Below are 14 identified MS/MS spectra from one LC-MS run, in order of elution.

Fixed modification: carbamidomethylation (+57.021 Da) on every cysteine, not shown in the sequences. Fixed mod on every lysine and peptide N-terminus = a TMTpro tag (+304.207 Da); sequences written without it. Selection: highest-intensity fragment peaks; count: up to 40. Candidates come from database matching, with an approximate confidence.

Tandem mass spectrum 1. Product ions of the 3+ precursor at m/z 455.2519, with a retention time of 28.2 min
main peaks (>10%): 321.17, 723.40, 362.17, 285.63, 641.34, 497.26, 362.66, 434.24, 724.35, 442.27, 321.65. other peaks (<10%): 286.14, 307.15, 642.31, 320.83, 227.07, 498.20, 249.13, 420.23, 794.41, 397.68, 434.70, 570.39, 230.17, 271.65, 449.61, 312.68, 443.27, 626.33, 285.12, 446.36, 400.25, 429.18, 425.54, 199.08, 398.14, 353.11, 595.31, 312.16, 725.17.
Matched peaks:
mz,ion
249.13,y4++
285.12,y2-H2O+
285.63,b2++
321.17,b3++
362.17,y6++
397.68,y7++
400.25,y3+
434.24,b5++
442.27,b1+
443.27,b1+ iso1
497.26,y4+
498.20,y4+ iso1
570.39,b2+
626.33,y5+
641.34,b3+
642.31,b3+ iso1
723.40,y6+
724.35,y6+ iso1
794.41,y7+
Best candidate: HQAPEPPQR
Assignment confidence: 99%
Chemical formula: C53[13C]7H95N17[15N]2O17; Monoisotopic mass: 1362.7329 Da; Precursor neutral mass: 1362.734 Da

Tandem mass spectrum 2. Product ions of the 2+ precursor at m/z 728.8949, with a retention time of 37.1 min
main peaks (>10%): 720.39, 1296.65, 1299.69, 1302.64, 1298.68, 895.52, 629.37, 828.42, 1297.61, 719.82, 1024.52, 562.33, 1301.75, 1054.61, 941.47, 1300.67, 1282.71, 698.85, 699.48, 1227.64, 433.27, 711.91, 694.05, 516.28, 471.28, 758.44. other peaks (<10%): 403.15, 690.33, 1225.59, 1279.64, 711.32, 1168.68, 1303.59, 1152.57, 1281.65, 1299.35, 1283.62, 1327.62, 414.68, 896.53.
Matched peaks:
mz,ion
403.15,y3+
414.68,b4++
433.27,b1+
471.28,b5++
516.28,y4+
562.33,b2+
629.37,y5+
699.48,b3+
719.82,precursor-H2O++
758.44,y6+
828.42,b4+
895.52,y7+
896.53,y7+ iso1
941.47,b5+
1024.52,y8+
1054.61,b6+
1168.68,b7+
1282.71,b8+
1283.62,b8+ iso1
Best candidate: QEHELINNR
Assignment confidence: 99%
Chemical formula: C55[13C]7H102N18[15N]2O20; Monoisotopic mass: 1455.7755 Da; Precursor neutral mass: 1455.775 Da

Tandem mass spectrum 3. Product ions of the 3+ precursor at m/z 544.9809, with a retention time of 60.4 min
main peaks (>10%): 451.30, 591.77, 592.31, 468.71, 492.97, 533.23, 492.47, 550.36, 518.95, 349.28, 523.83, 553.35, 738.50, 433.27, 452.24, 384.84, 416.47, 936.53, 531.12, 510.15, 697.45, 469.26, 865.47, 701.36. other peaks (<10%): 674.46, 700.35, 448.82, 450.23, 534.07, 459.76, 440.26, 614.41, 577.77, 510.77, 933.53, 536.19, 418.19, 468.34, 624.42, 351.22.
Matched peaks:
mz,ion
349.28,y3++
384.84,y4++
433.27,b6++ or y1-H2O+
448.82,y6++
451.30,y1+
459.76,b7-H2O++
468.71,b7++
492.47,y7++
533.23,b8-H2O++
550.36,y2+
553.35,b2+
591.77,b9++ or y9++
697.45,y3+
865.47,b6+
936.53,b7+
Best candidate: FTPSGAAM[+15.9949]VK
Assignment confidence: 99%
Chemical formula: C61[13C]14H123N13[15N]4O20S; Monoisotopic mass: 1631.9202 Da; Precursor neutral mass: 1631.921 Da

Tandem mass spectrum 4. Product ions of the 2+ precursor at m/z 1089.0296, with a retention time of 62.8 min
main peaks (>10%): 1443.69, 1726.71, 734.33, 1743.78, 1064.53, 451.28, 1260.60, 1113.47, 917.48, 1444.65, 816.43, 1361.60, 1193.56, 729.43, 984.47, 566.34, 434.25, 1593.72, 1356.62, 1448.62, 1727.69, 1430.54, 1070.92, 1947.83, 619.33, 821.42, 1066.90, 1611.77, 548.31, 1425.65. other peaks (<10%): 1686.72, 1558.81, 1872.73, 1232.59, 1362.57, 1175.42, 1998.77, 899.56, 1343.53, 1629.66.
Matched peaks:
mz,ion
434.25,b1+
451.28,y1+
548.31,b3+
566.34,y2+
619.33,b4+
729.43,y3+
734.33,b5+
816.43,y4+
821.42,b6+
899.56,y5-H2O+
917.48,y5+
984.47,b7+
1064.53,y6+
1113.47,b8+
1175.42,y7-H2O+
1193.56,y7+
1232.59,a9+
1260.60,b9+
1343.53,b10-H2O+
1356.62,y8+
1361.60,b10+
1362.57,b10+ iso1
1425.65,y9-H2O+
1430.54,b11-H2O+
1443.69,y9+
1444.65,y9+ iso1
1448.62,b11+
1558.81,y10+
1593.72,b12-H2O+
1611.77,b12+ or y11-H2O+
1629.66,y11+
1686.72,y12+
1726.71,b13+
1727.69,b13+ iso1
1743.78,y13+
Best candidate: EGGADSYEFTSYDK
Assignment confidence: 99%
Chemical formula: C84[13C]14H143N17[15N]4O34; Monoisotopic mass: 2176.0457 Da; Precursor neutral mass: 2176.045 Da

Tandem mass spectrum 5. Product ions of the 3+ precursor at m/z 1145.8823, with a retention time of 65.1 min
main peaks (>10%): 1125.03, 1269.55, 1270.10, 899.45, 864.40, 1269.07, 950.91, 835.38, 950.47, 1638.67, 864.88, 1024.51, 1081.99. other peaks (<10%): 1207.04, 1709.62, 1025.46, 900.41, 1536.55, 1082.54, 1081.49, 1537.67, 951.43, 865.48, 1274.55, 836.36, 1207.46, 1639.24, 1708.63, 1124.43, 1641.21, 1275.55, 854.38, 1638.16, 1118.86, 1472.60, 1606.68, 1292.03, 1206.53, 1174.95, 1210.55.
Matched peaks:
mz,ion
854.38,y5+
864.40,y11++
899.45,b5+
900.41,b5+ iso1
950.91,y13++
1024.51,y7+
1025.46,y7+ iso1
1081.99,y15++
1207.04,b16++
1269.55,y18++
1274.55,b8+
1275.55,b8+ iso1
1536.55,b10+
1537.67,b10+ iso1
1708.63,b12+
Best candidate: M[+15.9949]ACTDPYDFDGDGKVDAVCEGGK
Assignment confidence: 90%
Chemical formula: C127[13C]21H230N30[15N]6O50S3; Monoisotopic mass: 3434.6250 Da; Precursor neutral mass: 3434.625 Da

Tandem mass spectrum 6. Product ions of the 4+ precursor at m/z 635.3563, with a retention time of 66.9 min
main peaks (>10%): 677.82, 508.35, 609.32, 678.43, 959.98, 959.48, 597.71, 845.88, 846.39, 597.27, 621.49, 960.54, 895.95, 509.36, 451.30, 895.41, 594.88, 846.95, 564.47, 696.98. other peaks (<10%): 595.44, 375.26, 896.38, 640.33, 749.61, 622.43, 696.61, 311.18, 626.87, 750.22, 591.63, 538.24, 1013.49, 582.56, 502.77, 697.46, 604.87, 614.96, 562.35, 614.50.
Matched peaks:
mz,ion
311.18,y3++
375.26,y4++
451.30,y1+
502.77,b6++
508.35,y2+
509.36,y2+ iso1
562.35,a2+
594.88,b8++
621.49,y3+
622.43,y3+ iso1
749.61,y4+
845.88,b13++
895.95,b14++
959.98,b15++
Best candidate: ERIDSVALSNGDEVQIGK
Assignment confidence: 90%
Chemical formula: C96[13C]14H186N26[15N]4O37; Monoisotopic mass: 2537.3946 Da; Precursor neutral mass: 2537.396 Da

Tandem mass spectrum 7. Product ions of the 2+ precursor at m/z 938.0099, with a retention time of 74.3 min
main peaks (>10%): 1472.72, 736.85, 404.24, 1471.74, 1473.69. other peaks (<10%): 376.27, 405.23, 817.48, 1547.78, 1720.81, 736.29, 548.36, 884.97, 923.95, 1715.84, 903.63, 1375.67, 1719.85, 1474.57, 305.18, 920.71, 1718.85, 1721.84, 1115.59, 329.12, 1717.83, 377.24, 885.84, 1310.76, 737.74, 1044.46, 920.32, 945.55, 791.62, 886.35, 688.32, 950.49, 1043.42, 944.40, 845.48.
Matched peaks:
mz,ion
329.12,y3+
376.27,a1+
404.24,b1+
405.23,b1+ iso1
736.85,y13++
903.63,a6+
1471.74,y13+
Best candidate: VPPYAVVQCVEGPR
Assignment confidence: 90%
Chemical formula: C78[13C]7H136N20[15N]2O23S; Monoisotopic mass: 1874.0045 Da; Precursor neutral mass: 1874.005 Da

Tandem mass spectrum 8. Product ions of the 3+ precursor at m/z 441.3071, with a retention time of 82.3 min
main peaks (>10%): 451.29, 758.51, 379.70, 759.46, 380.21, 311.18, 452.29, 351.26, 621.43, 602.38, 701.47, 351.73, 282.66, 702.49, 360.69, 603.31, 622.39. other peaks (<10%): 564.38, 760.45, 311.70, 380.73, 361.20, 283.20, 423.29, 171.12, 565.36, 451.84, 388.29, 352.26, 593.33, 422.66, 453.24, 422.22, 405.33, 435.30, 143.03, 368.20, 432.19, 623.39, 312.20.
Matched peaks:
mz,ion
282.66,y2++
311.18,y3++
351.26,b4++
360.69,y4++
379.70,b5++
451.29,y1+
564.38,y2+
565.36,y2+ iso1
602.38,b3+
621.43,y3+
622.39,y3+ iso1
701.47,b4+
758.51,b5+
Best candidate: ALLVGLK
Assignment confidence: 98%
Chemical formula: C50[13C]14H114N10[15N]4O14; Monoisotopic mass: 1320.8990 Da; Precursor neutral mass: 1320.899 Da

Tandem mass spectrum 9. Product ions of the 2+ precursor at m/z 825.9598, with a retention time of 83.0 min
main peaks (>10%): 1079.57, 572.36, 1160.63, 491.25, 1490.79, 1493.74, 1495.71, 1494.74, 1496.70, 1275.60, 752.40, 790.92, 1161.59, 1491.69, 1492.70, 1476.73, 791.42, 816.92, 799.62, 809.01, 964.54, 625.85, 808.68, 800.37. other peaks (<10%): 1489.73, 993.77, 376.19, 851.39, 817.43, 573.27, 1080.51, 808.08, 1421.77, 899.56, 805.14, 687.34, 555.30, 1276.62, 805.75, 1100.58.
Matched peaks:
mz,ion
376.19,b1+
491.25,b2+
555.30,y5-NH3+
572.36,y5+
573.27,y5+ iso1
687.34,y6+
752.40,b5+
800.37,y7+
816.92,precursor-H2O++
851.39,b6+
899.56,y8+
964.54,b7+
1079.57,b8+
1080.51,b8+ iso1
1160.63,y11+
1161.59,y11+ iso1
1275.60,y12+
1276.62,y12+ iso1
1476.73,b12+
Best candidate: ADGGFVLDNGLLR
Assignment confidence: 99%
Chemical formula: C67[13C]7H120N18[15N]2O22; Monoisotopic mass: 1649.9062 Da; Precursor neutral mass: 1649.905 Da

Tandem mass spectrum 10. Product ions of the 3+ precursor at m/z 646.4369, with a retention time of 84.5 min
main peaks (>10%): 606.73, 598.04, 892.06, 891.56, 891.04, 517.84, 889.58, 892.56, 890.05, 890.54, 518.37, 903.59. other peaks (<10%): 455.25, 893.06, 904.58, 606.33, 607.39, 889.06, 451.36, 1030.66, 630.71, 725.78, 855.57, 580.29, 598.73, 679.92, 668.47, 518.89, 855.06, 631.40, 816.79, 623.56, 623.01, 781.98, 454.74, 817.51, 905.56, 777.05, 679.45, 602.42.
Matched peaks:
mz,ion
451.36,y1+
517.84,b4++
580.29,y2+
602.42,b3+
623.01,b6++
668.47,y6++
679.45,b7++
903.59,y5+
Best candidate: ALLKPLLEK
Assignment confidence: 90%
Chemical formula: C73[13C]21H164N14[15N]6O21; Monoisotopic mass: 1936.2907 Da; Precursor neutral mass: 1936.289 Da

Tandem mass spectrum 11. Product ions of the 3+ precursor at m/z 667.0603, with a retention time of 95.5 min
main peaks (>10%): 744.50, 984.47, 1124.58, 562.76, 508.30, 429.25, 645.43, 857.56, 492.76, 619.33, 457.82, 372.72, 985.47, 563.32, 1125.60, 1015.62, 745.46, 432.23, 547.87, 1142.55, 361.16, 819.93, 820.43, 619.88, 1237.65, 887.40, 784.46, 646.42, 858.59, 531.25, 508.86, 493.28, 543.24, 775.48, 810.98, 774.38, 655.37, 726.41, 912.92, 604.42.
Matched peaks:
mz,ion
361.16,y2+
372.72,b5++
429.25,b6++
432.23,y3+
457.82,b7++
492.76,y8++
508.30,b8++
531.25,y4+
543.24,y9++
547.87,b9-H2O++
604.42,b10-H2O++
645.43,b4+
744.50,b5+
745.46,b5+ iso1
774.38,y6+
775.48,b13-H2O++
784.46,b13++
810.98,b14-H2O++
819.93,b14++
857.56,b6+
858.59,b6+ iso1
887.40,y7+
912.92,b15++
984.47,y8+
985.47,y8+ iso1
1015.62,b8+
1142.55,y10+
1237.65,y11-H2O+
Best candidate: LAGVVLGTPIQDVAWR
Assignment confidence: 99%
Chemical formula: C86[13C]7H152N22[15N]2O24; Monoisotopic mass: 1998.1587 Da; Precursor neutral mass: 1998.159 Da

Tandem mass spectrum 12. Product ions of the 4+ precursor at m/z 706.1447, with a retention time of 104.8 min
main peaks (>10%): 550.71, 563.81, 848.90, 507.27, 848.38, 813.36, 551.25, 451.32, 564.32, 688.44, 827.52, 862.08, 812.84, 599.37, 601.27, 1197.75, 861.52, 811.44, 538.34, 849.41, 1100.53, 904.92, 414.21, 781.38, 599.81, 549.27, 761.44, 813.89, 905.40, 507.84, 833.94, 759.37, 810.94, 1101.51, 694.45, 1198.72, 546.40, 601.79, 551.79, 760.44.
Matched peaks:
mz,ion
546.40,b3+
549.27,y5+
601.27,y11++
759.37,y7+
761.44,b12++
811.44,b13++
813.36,y15++
827.52,b6+
848.90,y16++
861.52,b14++
904.92,y17++
1100.53,y10+
1101.51,y10+ iso1
1197.75,b9+
1198.72,b9+ iso1
Best candidate: VAAPLAWIAPNLVTPDEPLPYGGR
Assignment confidence: 90%
Chemical formula: C126[13C]7H206N30[15N]2O35; Monoisotopic mass: 2820.5499 Da; Precursor neutral mass: 2820.550 Da

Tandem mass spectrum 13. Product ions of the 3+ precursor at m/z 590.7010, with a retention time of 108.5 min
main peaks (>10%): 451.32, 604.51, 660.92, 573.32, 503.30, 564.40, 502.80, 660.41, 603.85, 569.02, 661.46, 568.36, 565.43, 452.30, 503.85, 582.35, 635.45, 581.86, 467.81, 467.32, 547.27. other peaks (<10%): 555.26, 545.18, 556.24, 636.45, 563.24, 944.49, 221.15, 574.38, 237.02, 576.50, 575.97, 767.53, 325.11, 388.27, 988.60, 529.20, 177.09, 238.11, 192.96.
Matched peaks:
mz,ion
451.32,y1+
452.30,y1+ iso1
467.32,b6++
503.30,b7++
547.27,y2-NH3+
564.40,y2+
565.43,y2+ iso1
568.36,b8++ or y8++
603.85,b9++
635.45,y3+
660.41,b10++
Best candidate: ISMALLAMAIK
Assignment confidence: 90%
Chemical formula: C68[13C]14H146N14[15N]4O19S2; Monoisotopic mass: 1769.0804 Da; Precursor neutral mass: 1769.081 Da

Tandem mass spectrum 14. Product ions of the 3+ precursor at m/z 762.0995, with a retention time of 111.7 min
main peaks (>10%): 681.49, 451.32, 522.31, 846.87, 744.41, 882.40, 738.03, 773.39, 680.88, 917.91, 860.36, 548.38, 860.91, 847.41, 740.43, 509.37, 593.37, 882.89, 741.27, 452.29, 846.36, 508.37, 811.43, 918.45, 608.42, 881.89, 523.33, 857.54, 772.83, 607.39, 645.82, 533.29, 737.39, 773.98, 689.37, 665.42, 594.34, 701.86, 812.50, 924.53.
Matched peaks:
mz,ion
451.32,y1+
452.29,y1+ iso1
522.31,y2+
523.33,y2+ iso1
593.37,y3+
594.34,y3+ iso1
680.88,b10++
737.39,b11++
740.43,y4+
773.39,b12++
811.43,y5+
812.50,y5+ iso1
846.87,b13++
857.54,b6+
882.40,b14++
924.53,y6+
Best candidate: EGPVAVFEQVLAM[+15.9949]AAK
Assignment confidence: 90%
Chemical formula: C91[13C]14H172N20[15N]4O29S; Monoisotopic mass: 2283.2794 Da; Precursor neutral mass: 2283.277 Da

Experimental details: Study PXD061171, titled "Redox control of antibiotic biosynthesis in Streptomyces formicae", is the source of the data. The sample is from Streptomyces formicae. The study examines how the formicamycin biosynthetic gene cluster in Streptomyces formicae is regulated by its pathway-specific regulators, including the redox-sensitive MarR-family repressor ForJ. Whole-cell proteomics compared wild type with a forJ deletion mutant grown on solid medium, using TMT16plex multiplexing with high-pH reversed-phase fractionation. The sample: material: whole-cell biomass; medium: SFM agar; time: 5 days growth. Enzyme: trypsin. Measured on Orbitrap Eclipse (CID). The fragment scans are low resolution (about ±0.5 m/z).